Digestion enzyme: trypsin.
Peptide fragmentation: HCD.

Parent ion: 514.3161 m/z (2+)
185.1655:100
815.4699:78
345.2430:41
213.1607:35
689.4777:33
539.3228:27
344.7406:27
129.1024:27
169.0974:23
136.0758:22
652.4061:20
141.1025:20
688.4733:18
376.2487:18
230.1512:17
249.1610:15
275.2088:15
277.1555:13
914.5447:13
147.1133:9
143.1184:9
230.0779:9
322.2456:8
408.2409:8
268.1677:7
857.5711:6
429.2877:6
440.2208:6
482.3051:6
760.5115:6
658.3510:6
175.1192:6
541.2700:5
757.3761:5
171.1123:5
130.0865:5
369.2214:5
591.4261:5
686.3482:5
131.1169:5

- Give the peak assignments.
  y1 (147.1133), y2 (275.2088), y4 (539.3228), y5 (652.4061), y6 (815.4699), y6^2 (408.2409), y7 (914.5447), b2 (213.1607), y1-H2O (129.1024), y1-NH3 (130.0865), a2 (185.1655), TK internal (230.1512), YL-CO internal (249.1610), YL internal (277.1555), YLY internal (440.2208), YLYT internal (541.2700), imm. Y (136.0758)

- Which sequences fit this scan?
  IVYLYTKK, probability 99%

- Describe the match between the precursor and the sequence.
  The error is +6.1 ppm, given a calculated m/z of 514.3130.

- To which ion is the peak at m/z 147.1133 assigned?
  The ion at m/z 147.1133 is y1, corresponding to the last residue (K), charge 1+.

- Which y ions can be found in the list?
  y1, y2, y4, y5, y6 and y7.

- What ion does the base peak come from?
  The m/z 185.1655 peak is a2, meaning the first 2 residues (IV), charge 1+, minus CO.